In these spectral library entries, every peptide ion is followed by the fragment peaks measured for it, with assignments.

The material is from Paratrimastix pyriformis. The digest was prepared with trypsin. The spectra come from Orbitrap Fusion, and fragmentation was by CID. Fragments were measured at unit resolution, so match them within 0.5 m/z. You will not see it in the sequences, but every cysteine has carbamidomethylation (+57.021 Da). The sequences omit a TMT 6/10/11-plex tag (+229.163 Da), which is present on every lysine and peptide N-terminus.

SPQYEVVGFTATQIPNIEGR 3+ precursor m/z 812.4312
1. 232.19	2 (y2)
2. 361.22	3 (y3)
3. 376.33	3
4. 447.36	4
5. 463.33	2
6. 467.35	4
7. 516.94	5
8. 545.53	9 (b8++)
9. 558.30	2
10. 562.30	3
11. 588.23	2 (y5)
12. 606.23	2
13. 619.05	8
14. 657.33	2
15. 660.55	7 (b10-H2O++)
16. 669.62	11 (b10++)
17. 675.33	2
18. 685.33	59 (y6)
19. 686.44	22 (y6 M+1)
20. 693.52	2
21. 695.64	10 (b11-H2O++)
22. 696.30	15
23. 697.37	2
24. 705.29	4 (b4)
25. 746.65	10 (b12-H2O++)
26. 755.15	4
27. 755.90	10
28. 786.32	3
29. 798.52	18 (y7)
30. 799.56	8 (y7 M+1)
31. 801.08	15
32. 803.77	4
33. 819.96	2
34. 834.40	2 (b5)
35. 838.57	2
36. 867.16	6 (b14-H2O++)
37. 868.11	2
38. 876.39	100 (b14++)
39. 926.51	5 (y8)
40. 927.70	3 (y8 M+1)
41. 933.50	4 (b6)
42. 934.54	3 (b6 M+1)
43. 939.05	2
44. 949.52	2
45. 950.63	2
46. 967.59	2
47. 968.50	2
48. 987.40	2
49. 995.56	3
50. 1022.85	3
51. 1027.55	5 (y9)
52. 1028.44	3 (y9 M+1)
53. 1029.49	2
54. 1032.55	7 (b7)
55. 1033.57	4 (b7 M+1)
56. 1038.48	14 (b17++)
57. 1089.61	3 (b8)
58. 1090.61	2 (b8 M+1)
59. 1098.66	2 (y10)
60. 1103.17	3
61. 1236.80	6
62. 1237.73	4
63. 1470.00	2
64. 1752.00	2
How sure: almost certain